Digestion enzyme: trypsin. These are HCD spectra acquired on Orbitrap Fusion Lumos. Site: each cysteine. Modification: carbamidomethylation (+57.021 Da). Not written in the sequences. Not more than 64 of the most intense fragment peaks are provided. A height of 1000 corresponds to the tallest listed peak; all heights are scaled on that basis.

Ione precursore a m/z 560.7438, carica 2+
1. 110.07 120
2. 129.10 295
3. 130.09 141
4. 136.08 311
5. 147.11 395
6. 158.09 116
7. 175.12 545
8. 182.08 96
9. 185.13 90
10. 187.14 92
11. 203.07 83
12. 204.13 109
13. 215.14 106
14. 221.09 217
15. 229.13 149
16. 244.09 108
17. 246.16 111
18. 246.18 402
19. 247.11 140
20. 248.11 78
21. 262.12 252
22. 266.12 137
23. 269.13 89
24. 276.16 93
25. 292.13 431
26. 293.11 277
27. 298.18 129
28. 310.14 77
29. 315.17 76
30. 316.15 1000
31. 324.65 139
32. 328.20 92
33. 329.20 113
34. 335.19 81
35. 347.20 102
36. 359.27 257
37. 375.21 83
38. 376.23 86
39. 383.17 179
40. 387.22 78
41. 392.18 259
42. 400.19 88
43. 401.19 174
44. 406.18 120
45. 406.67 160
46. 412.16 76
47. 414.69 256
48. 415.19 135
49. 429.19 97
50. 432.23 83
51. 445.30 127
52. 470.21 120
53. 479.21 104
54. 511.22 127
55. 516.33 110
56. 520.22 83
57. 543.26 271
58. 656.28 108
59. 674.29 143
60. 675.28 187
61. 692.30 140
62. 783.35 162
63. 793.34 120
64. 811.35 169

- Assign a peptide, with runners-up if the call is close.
  YGAHGTSHQY
Confidence: near certain, 99%

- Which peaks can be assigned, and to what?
  182.08 [y1 +Y], 310.14 [y2 +Q], 692.30 [y6], 415.19 [y7++ +H], 479.21 [y9++ +GA], 221.09 [b2 +YG], 292.13 [b3 +A], 429.19 [b4 +H], 674.29 [b7 +GTS], 811.35 [b8 +H], 406.18 [b8++], 470.21 [b9++ +Q], 293.11 [y2-NH3], 675.28 [y6-NH3], 406.67 [y7-NH3++], 656.28 [b7-H2O], 793.34 [b8-H2O], 401.19 [a4], 783.35 [a8], 266.12 [int GAH], 383.17 [int HGTS], 110.07 [immonium H], 136.08 [immonium Y]